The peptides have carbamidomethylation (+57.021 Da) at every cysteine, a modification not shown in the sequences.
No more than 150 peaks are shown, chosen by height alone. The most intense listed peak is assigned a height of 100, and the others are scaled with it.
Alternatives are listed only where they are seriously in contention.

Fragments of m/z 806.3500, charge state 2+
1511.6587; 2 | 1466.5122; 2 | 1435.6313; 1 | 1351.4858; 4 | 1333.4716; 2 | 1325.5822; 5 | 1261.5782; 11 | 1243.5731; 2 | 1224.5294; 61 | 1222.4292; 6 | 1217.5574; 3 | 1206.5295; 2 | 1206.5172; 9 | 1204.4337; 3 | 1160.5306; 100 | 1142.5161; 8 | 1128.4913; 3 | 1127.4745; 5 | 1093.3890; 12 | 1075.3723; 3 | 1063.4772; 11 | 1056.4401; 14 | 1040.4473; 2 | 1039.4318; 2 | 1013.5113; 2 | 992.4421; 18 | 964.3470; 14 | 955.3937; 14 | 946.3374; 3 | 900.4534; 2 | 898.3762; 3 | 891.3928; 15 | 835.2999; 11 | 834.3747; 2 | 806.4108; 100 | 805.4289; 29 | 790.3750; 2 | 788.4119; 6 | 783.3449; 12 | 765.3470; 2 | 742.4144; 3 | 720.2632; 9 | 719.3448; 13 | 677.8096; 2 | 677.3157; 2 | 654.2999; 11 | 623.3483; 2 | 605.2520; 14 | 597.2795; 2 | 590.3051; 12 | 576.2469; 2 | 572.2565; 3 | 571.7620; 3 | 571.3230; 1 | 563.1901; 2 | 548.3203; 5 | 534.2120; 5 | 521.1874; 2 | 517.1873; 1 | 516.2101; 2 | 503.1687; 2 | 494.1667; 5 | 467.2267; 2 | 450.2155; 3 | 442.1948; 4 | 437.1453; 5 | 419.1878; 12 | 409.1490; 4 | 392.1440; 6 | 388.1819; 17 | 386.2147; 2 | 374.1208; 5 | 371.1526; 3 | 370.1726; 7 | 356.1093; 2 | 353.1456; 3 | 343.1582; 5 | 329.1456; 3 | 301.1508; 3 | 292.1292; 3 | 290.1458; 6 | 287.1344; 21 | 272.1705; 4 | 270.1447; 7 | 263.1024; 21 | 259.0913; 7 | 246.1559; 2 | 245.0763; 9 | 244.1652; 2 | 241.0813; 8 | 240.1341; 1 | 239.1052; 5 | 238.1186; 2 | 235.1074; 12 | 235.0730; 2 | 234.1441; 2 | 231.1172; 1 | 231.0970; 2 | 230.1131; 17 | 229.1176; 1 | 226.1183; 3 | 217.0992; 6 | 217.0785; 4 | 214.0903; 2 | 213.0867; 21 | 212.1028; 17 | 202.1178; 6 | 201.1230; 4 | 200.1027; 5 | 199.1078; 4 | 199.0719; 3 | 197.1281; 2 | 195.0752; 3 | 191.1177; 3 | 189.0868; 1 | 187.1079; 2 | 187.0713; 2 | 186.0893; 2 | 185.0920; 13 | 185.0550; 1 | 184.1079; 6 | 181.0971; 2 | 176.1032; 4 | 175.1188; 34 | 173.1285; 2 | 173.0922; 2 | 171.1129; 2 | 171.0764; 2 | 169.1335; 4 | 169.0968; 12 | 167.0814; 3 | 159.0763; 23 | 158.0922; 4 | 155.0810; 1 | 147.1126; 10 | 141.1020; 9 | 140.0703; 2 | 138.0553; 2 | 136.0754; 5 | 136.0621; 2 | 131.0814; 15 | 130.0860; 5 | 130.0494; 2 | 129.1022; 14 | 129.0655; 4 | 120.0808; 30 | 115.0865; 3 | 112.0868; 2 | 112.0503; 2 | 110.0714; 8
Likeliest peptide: SAQTPATGDEGFQM[Oxidation]R (fairly high)
Modified residues: oxidation on M14; Formula: C65H102N20O26S; Monoisotopic mass: 1610.6995 Da; Precursor error: -8.7 ppm; Bonds covered: 12 of 14; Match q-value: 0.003; Precursor neutral mass: 1610.685 Da
Marked peaks: 112.0868 [immonium R-NH3]; 120.0808 [immonium F]; 131.0814 [a2]; 158.0922 [y1-NH3]; 159.0763 [b2]; 175.1188 [y1]; 212.1028 [int(ATG-H2O)]; 230.1131 [int(ATG)]; 231.1172 [int(ATG) 13C]; 270.1447 [int(TPA)]; 287.1344 [b3]; 301.1508 [int(AQT)]; 370.1726 [b4-H2O]; 371.1526 [b4-NH3]; 386.2147 [y3-CH4SO]; 388.1819 [b4]; 442.1948 [int(PATGD)]; 450.2155 [y3]; 467.2267 [b5-H2O]; 590.3051 [y5-CH4SO]; 597.2795 [y4]; 654.2999 [y5]; 719.3448 [y6-CH4SO]; 783.3449 [y6]; 834.3747 [y7-CH4SO]; 891.3928 [y8-CH4SO]; 898.3762 [y7]; 955.3937 [y8]; 992.4421 [y9-CH4SO]; 1056.4401 [y9]; 1063.4772 [y10-CH4SO]; 1127.4745 [y10]; 1160.5306 [y11-CH4SO]; 1206.5172 [y11-H2O]; 1224.5294 [y11]; 1261.5782 [y12-CH4SO]; 1325.5822 [y12]; 1435.6313 [y13-H2O]

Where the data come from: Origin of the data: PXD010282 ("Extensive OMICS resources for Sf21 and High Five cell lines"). The study's record names Spodoptera frugiperda and Trichoplusia ni. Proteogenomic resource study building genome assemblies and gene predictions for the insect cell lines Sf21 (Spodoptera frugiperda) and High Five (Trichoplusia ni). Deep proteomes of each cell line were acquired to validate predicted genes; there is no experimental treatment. Sample conditions: strain: Sf21; material: cells; extract: tryptic peptides, high pH reversed-phase prefractionated; method: MaxQuant Andromeda peak list, HCD FTMS. Enzymatic digestion was performed using trypsin. Multiply charged fragments may be listed at their singly charged m/z, since the data were charge-deconvoluted.